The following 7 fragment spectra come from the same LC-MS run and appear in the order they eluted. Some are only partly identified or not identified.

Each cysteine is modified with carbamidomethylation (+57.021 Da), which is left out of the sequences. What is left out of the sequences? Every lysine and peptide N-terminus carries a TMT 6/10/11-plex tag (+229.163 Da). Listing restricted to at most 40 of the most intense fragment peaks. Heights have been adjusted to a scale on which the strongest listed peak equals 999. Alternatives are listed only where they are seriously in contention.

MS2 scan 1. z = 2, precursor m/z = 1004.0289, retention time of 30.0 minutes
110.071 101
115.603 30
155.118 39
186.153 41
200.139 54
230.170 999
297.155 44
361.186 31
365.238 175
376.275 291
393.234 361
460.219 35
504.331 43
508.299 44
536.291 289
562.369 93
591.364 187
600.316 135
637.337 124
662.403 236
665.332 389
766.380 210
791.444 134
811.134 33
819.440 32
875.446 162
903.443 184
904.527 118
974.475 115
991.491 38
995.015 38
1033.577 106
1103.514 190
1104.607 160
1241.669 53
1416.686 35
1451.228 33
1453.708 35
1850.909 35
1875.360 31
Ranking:
- YE(+14.02)ETHAELEASQK | high, 90%
Assignments: 110.071 = H immonium; 230.170 = tag ion; 365.238 = a1; 376.275 = y1; 393.234 = b1; 504.331 = y2; 508.299 = a2; 536.291 = b2; 591.364 = y3; 637.337 = a3; 662.403 = y4; 665.332 = b3; 766.380 = b4; 791.444 = y5; 875.446 = a5; 903.443 = b5; 904.527 = y6; 974.475 = b6; 995.015 = prec-H2O^2; 1033.577 = y7; 1103.514 = b7; 1104.607 = y8; 1241.669 = y9; 1416.686 = b10

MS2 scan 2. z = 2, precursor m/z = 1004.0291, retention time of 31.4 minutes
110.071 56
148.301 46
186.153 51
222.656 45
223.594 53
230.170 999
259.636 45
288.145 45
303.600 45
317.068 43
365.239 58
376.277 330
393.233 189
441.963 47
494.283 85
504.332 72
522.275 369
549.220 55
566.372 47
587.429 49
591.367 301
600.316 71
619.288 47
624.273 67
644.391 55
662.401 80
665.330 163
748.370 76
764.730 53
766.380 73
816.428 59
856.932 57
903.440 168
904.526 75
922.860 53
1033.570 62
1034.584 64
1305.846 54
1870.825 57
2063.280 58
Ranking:
- YEE(+14.02)THAELEASQK | high, 90%
Assignments: 110.071 = H immonium; 230.170 = tag ion; 365.239 = a1; 376.277 = y1; 393.233 = b1; 494.283 = a2; 504.332 = y2; 522.275 = b2; 591.367 = y3; 644.391 = y4-H2O; 662.401 = y4; 665.330 = b3; 748.370 = b4-H2O; 766.380 = b4; 903.440 = b5; 904.526 = y6; 1033.570 = y7

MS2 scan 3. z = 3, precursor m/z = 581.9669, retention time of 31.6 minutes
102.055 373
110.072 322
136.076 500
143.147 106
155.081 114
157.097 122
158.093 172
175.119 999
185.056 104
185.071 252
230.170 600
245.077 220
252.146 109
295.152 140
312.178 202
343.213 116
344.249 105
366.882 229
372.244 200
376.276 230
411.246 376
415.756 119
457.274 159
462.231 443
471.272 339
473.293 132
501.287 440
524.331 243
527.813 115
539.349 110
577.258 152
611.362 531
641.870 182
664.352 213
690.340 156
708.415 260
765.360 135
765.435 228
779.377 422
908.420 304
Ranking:
- QE(+14.02)YDEAGPSIVHR | low, 45%
- anything else | low, 55%
Assignments: 102.055 = E immonium; 110.072 = H immonium; 136.076 = Y immonium; 155.081 = int. GP; 158.093 = y1-NH3; 175.119 = y1; 230.170 = tag ion; 245.077 = int. DE; 295.152 = y2-NH3; 312.178 = y2; 411.246 = y3; 473.293 = a2; 501.287 = b2; 524.331 = y4; 611.362 = y5; 664.352 = b3; 708.415 = y6; 765.435 = y7; 779.377 = b4; 908.420 = b5

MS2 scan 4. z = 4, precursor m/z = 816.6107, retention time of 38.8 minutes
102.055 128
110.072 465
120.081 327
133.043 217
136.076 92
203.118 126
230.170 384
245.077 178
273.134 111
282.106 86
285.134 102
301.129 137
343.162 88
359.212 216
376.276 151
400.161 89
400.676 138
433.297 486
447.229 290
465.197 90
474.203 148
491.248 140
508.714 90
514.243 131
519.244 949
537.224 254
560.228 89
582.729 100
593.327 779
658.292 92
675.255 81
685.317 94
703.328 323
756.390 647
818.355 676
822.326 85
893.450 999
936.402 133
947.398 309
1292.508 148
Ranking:
- ECPSDECGAGVFMGSHFDRHYCGK picked at isotope +2 | high, 90%
Assignments: 102.055 = E immonium; 110.072 = H immonium; 120.081 = F immonium; 133.043 = C(cam) immonium; 136.076 = Y immonium; 230.170 = tag ion; 245.077 = int. DE; 273.134 = int. HY-CO; 285.134 = int. HF; 301.129 = int. HY; 359.212 = b1; 376.276 = y1; 400.161 = int. HFD; 433.297 = y2; 447.229 = y5^2; 491.248 = a2; 519.244 = b2; 593.327 = y3; 685.317 = b4-H2O; 703.328 = b4; 756.390 = y4; 818.355 = b5; 893.450 = y5; 947.398 = b6; 1292.508 = b10

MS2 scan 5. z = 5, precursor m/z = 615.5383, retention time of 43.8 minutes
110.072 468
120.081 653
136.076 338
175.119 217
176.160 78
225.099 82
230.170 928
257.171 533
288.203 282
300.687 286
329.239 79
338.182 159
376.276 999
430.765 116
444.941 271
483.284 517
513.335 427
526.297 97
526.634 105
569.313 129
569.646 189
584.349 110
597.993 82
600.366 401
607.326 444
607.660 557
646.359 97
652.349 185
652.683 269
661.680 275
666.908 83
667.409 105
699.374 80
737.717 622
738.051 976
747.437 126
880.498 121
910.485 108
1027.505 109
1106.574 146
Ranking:
- GESKKDDEENYLDLFSHK picked at isotope +3 | very high, 99%
Assignments: 110.072 = H immonium; 120.081 = F immonium; 136.076 = Y immonium; 225.099 = int. SH; 230.170 = tag ion; 257.171 = y2^2; 300.687 = y3^2; 376.276 = y1; 430.765 = b4^2; 444.941 = b6^3; 483.284 = b7^3; 513.335 = y2; 526.297 = b8^3; 526.634 = b8^3 13C; 569.313 = b9^3; 569.646 = b9^3 13C; 600.366 = y3; 607.326 = b10^3; 607.660 = b10^3 13C; 661.680 = b11^3; 666.908 = b6^2; 667.409 = b6^2 13C; 699.374 = b12^3; 737.717 = b13^3; 738.051 = b13^3 13C; 747.437 = y4; 910.485 = b10^2

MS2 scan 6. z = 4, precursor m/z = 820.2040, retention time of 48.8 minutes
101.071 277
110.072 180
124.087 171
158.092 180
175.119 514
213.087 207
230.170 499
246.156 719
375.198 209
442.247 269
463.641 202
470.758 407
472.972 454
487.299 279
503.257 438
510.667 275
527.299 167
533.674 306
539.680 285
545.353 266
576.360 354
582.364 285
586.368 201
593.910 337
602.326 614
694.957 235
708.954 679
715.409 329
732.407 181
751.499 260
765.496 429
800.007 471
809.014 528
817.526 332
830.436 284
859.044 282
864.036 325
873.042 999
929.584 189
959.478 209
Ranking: no reliable match

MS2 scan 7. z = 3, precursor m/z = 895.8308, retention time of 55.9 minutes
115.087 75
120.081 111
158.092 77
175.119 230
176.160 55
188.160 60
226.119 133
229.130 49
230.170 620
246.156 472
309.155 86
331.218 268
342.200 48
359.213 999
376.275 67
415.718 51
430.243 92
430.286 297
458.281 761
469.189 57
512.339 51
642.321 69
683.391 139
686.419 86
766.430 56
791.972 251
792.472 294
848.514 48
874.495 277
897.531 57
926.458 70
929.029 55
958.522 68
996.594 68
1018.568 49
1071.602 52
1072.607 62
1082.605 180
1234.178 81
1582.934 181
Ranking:
- EVPQM(+15.99)CIPGKIE(+14.02)EVVLEAR | low, 45%
- EVPQM(+15.99)CIPGKIEE(+14.02)VVLEAR | low, 45%
The doubt is over which residue is modified.
Assignments (top candidate): 158.092 = y1-NH3; 175.119 = y1; 226.119 = int. PQ; 229.130 = y2-NH3; 230.170 = tag ion; 246.156 = y2; 331.218 = a1; 342.200 = int. VLE; 359.213 = b1; 430.286 = a2; 458.281 = b2; 512.339 = int. PGK; 683.391 = b4; 686.419 = y6; 766.430 = b5-CH4SO; 791.972 = y12^2; 792.472 = y12^2 13C; 848.514 = y13^2; 874.495 = prec-CH4SO^3; 926.458 = b6-CH4SO; 958.522 = y8; 1071.602 = y9; 1072.607 = y9 13C; 1582.934 = y12

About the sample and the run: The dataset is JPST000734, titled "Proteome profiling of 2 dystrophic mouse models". Organism of origin: Mus musculus. Sample details: strain: C57BL/6 background; material: tibialis anterior muscle; health: mixed: healthy and Duchenne muscular dystrophy models; multiplexed genotypes: wild type, mdx, mdx52 (3 mice each); fraction: IEF fraction 63. The peptides result from digestion with trypsin. Peptides were fragmented with HCD and the spectra were recorded on Q Exactive.